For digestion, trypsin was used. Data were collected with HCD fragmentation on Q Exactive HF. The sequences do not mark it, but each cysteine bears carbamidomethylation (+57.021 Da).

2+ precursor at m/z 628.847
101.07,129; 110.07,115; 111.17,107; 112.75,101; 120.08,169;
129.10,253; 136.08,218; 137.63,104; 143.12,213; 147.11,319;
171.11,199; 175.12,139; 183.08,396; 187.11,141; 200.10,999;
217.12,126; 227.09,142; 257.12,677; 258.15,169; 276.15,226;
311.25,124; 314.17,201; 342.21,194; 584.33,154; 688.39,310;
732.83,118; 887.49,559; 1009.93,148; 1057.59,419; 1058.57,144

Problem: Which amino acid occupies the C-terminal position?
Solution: The residue is lysine (K).

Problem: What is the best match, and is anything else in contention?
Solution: AQGIAQGELIEK
How sure: 99%

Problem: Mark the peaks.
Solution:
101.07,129 imm(Q); 110.07,115 unassigned; 111.17,107 unassigned; 112.75,101 unassigned; 120.08,169 unassigned;
129.10,253 y1-H2O; 136.08,218 unassigned; 137.63,104 unassigned; 143.12,213 int. GI-CO; 147.11,319 y1;
171.11,199 int. GI; 175.12,139 unassigned; 183.08,396 b2-NH3; 187.11,141 unassigned; 200.10,999 b2;
217.12,126 unassigned; 227.09,142 unassigned; 257.12,677 b3; 258.15,169 y2-H2O; 276.15,226 y2;
311.25,124 unassigned; 314.17,201 unassigned; 342.21,194 unassigned; 584.33,154 y11-H2O 2+; 688.39,310 y6;
732.83,118 unassigned; 887.49,559 y8; 1009.93,148 unassigned; 1057.59,419 y10; 1058.57,144 unassigned

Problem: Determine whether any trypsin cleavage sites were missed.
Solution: There are none.

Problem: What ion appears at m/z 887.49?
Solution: m/z 887.49 is assigned as y8, that is, the last 8 residues (AQGELIEK), charge 1+.

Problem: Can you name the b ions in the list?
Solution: b2 and b3.

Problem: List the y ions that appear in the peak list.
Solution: y1, y2, y6, y8 and y10.